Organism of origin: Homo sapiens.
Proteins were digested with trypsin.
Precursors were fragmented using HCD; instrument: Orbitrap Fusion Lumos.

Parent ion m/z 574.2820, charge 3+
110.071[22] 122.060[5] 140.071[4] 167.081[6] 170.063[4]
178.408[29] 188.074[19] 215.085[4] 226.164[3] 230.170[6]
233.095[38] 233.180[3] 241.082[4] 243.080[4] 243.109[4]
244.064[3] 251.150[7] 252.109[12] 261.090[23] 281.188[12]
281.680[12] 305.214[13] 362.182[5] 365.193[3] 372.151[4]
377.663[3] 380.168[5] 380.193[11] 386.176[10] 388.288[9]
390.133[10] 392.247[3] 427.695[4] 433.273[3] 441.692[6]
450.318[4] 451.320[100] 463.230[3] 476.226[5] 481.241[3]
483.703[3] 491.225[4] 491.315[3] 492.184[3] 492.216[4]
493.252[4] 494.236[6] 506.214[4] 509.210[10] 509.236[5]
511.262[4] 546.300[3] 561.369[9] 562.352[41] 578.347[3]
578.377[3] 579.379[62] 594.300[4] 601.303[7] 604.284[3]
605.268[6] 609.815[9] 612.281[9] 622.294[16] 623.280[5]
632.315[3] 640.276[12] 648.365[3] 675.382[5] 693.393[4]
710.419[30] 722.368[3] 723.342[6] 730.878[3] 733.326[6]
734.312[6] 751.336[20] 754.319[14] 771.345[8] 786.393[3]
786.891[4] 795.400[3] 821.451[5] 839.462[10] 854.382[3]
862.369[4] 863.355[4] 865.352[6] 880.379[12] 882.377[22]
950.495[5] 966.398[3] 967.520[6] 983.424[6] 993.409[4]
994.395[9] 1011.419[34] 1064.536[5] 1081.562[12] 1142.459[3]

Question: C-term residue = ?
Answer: K, lysine.

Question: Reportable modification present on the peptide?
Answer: Yes, as follows: a TMTpro tag on K11.

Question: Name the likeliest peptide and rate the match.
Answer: MEELHNQEMQK[+304.2071], probability 99%

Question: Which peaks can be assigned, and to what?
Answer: y1 (451.320), y1(2+) (226.164), y2 (579.379), y3 (710.419), y4 (839.462), y5 (967.520), y6 (1081.562), y7(2+) (609.815), y9(2+) (730.878), y10(2+) (795.400), b2 (261.090), b3 (390.133), b5 (640.276), b6 (754.319), b6(2+) (377.663), b7 (882.377), b7(2+) (441.692), b8 (1011.419), b8(2+) (506.214), b9 (1142.459), y2-H2O (561.369), y2-NH3 (562.352), y2-NH3(2+) (281.680), y3-NH3 (693.393), y4-H2O (821.451), y5-NH3 (950.495), y6-NH3 (1064.536), y7-NH3(2+) (601.303), y9-NH3(2+) (722.368), y10-H2O(2+) (786.393), y10-NH3(2+) (786.891), b2-H2O (243.080), b7-NH3 (865.352), b8-H2O (993.409), b8-NH3 (994.395), a2 (233.095), a5 (612.281), a7 (854.382), a8 (983.424), internal-NQ (243.109), internal-LH (251.150), internal-HN (252.109), internal-ELH-H2O (362.182), internal-LHN (365.193), internal-NQE (372.151), internal-HNQ (380.168), internal-ELH (380.193), internal-LHNQ (493.252), internal-ELHN (494.236), internal-HNQE (509.210), internal-EELH (509.236), Imm-H (110.071), whole tag (305.214)

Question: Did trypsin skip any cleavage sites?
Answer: There are none.

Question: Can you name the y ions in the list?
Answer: y1, y2, y3, y4, y5, y6, y7, y9 and y10.